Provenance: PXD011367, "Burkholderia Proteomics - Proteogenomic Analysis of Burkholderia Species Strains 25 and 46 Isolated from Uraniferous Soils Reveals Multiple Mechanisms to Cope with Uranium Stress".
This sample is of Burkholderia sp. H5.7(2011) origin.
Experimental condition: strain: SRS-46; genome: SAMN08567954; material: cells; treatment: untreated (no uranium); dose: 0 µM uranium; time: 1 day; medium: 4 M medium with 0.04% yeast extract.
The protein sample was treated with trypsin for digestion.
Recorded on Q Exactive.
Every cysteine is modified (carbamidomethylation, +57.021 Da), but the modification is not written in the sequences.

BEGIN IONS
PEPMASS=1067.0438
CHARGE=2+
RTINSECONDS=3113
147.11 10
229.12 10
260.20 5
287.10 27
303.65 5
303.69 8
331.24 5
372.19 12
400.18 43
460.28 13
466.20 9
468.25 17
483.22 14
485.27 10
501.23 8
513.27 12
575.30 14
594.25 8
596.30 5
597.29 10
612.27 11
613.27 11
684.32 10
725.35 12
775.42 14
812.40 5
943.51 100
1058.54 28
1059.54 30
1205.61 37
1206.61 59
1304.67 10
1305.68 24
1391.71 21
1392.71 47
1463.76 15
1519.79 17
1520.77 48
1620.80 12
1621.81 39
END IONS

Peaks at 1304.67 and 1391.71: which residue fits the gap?
The gap comes to 87.04. The residue that fits is serine (S), residue mass 87.03.

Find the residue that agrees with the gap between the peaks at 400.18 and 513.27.
The gap comes to 113.09. The residue that fits is leucine or isoleucine (L/I), residue mass 113.08.

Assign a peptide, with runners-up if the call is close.
IDGNLTGASVFDPASLDEALK
Estimated probability: 0.99
Alternatives: -

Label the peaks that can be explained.
y1: 147.11
b2: 229.12
y2: 260.20
int. DGN: 287.10
y3: 331.24
a4: 372.19
b4: 400.18
y4: 460.28
a5: 485.27
b5: 513.27
y5: 575.30
b6-H2O: 596.30
b6-NH3: 597.29
b8-NH3: 725.35
y7: 775.42
y9: 943.51
y10: 1058.54
y10 isotope: 1059.54
y11: 1205.61
y12: 1304.67
y13: 1391.71
y16: 1620.80

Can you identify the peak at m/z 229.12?
The ion at m/z 229.12 is b2, corresponding to the first 2 residues (ID), charge 1+.